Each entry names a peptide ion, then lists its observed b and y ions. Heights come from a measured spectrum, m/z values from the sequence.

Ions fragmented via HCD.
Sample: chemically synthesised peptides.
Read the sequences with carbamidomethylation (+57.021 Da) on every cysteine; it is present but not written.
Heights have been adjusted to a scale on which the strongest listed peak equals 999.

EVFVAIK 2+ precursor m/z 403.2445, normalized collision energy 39
147.11; 999 y1
229.12; 60 b2
260.20; 500 y2
331.23; 639 y3
376.19; 10 b3
430.30; 300 y4
577.37; 160 y5

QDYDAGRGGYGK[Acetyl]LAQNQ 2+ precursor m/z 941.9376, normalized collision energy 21
244.09; 639 b2
261.12; 939 y2
389.18; 759 y3
407.16; 280 b3
460.22; 939 y4
522.18; 200 b4
573.30; 899 y5
800.43; 240 y7
811.88; 819 b15++
820.39; 549 y15++
868.90; 999 b16++
1077.53; 220 y10
1083.45; 280 b10
1290.65; 290 y12
1310.58; 330 b12
1361.69; 270 y13
1423.66; 959 b13
1494.70; 839 b14

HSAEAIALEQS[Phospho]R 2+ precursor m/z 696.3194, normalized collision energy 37
175.12; 140 y1
225.10; 999 b2
296.14; 120 b3
425.18; 180 b4
496.22; 180 b5
609.30; 90 b6
680.34; 80 b7
783.34; 30 y6
1254.57; 20 y11

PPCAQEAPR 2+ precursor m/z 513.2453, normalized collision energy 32
175.12; 60 y1
195.11; 40 b2
272.17; 60 y2
343.21; 140 y3
355.14; 50 b3
416.19; 60 y7++
464.72; 999 y8++
472.25; 60 y4
554.24; 30 b5
600.31; 120 y5
671.35; 240 y6
683.28; 70 b6
754.32; 40 b7
831.38; 310 y7
928.43; 440 y8

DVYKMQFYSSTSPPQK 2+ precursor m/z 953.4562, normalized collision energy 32
147.11; 50 y1
215.10; 120 b2
372.22; 180 y3
378.17; 80 b3
469.28; 999 y4
556.31; 130 y5
637.30; 130 b5
657.36; 40 y6
744.39; 60 y7
764.88; 100 y13++
765.36; 120 b6
831.42; 140 y8
846.41; 50 y14++
912.43; 30 b7
994.48; 160 y9
1141.55; 220 y10
1269.61; 120 y11
1400.65; 140 y12
1528.75; 60 y13

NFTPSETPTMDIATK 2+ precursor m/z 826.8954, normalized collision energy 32
147.11; 70 y1
248.16; 130 y2
262.12; 889 b2
319.20; 140 y3
363.17; 390 b3
432.28; 160 y4
438.73; 30 y8++
547.31; 70 y5
645.82; 270 y12++
678.35; 80 y6
696.34; 130 y13++
779.40; 50 y7
876.45; 829 y8
977.50; 280 y9
1106.54; 150 y10
1193.57; 240 y11
1290.62; 999 y12
1391.67; 100 y13

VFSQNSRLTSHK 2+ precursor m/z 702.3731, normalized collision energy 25
147.11; 360 y1
247.14; 180 b2
284.17; 400 y2
371.20; 280 y3
472.25; 100 y4
535.79; 100 y9++
579.30; 939 y10++
585.34; 160 y5
629.32; 999 b11++
652.84; 380 y11++
819.41; 120 b7
932.49; 120 b8
942.51; 140 y8
1033.54; 280 b9
1120.57; 619 b10
1157.60; 240 y10
1257.63; 440 b11

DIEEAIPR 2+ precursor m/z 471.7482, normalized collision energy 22
175.12; 20 y1
229.12; 529 b2
272.17; 549 y2
357.69; 130 y6++
358.16; 150 b3
385.26; 170 y3
414.23; 20 y7++
456.29; 350 y4
487.20; 80 b4
558.24; 110 b5
585.34; 470 y5
671.32; 30 b6
714.38; 999 y6

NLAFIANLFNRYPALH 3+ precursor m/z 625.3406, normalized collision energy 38
156.08; 999 y1
228.13; 589 b2
269.16; 150 y2
299.17; 410 b3
340.20; 20 y3
437.25; 110 y4
446.24; 50 b4
559.32; 20 b5
565.81; 20 y9++
600.31; 30 y5
622.83; 30 y10++
658.35; 60 y11++
714.89; 30 y12++
756.42; 40 y6
788.43; 20 y13++
870.46; 60 y7
880.49; 30 y15++
1017.53; 120 y8
1130.61; 40 y9
1244.65; 60 y10
1274.70; 20 b11
1315.69; 90 y11

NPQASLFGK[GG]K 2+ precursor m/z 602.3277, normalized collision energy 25
147.11; 50 y1
212.10; 60 b2
340.16; 140 b3
389.25; 20 y2
411.20; 150 b4
446.27; 110 y3
496.78; 180 y8++
498.23; 40 b5
529.27; 10 b9++
545.31; 999 y9++
611.31; 30 b6
706.42; 80 y5
758.38; 50 b7
793.46; 340 y6
815.40; 10 b8
864.49; 330 y7
992.55; 120 y8
1057.54; 60 b9

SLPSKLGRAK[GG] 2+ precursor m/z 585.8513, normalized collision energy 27
201.12; 30 b2
393.75; 20 y6++
437.27; 20 y7++
485.79; 999 y8++
542.34; 20 y9++
545.32; 70 y4
626.39; 20 b6
658.40; 90 y5
786.49; 30 y6
873.53; 40 y7
910.55; 10 b9
970.58; 140 y8

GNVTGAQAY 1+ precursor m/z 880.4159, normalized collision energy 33
172.07; 790 b2
182.08; 790 y1
253.12; 163 y2
271.14; 720 b3
372.19; 604 b4
381.18; 534 y3
429.21; 709 b5
452.21; 105 y4
500.25; 999 b6
509.24; 116 y5
610.28; 360 y6
628.30; 430 b7
699.34; 441 b8

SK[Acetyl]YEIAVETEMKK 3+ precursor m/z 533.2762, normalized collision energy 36
147.11; 230 y1
258.14; 959 b2
275.21; 400 y2
318.67; 80 y5++
383.19; 70 y6++
406.25; 390 y3
421.21; 470 b3
432.73; 70 y7++
468.25; 20 y8++
524.79; 80 y9++
535.29; 220 y4
550.25; 669 b4
589.31; 20 y10++
636.34; 729 y5
663.33; 210 b5
670.84; 50 y11++
734.37; 200 b6
765.38; 999 y6
833.44; 20 b7
864.45; 619 y7
935.49; 659 y8
1048.57; 310 y9
1177.61; 80 y10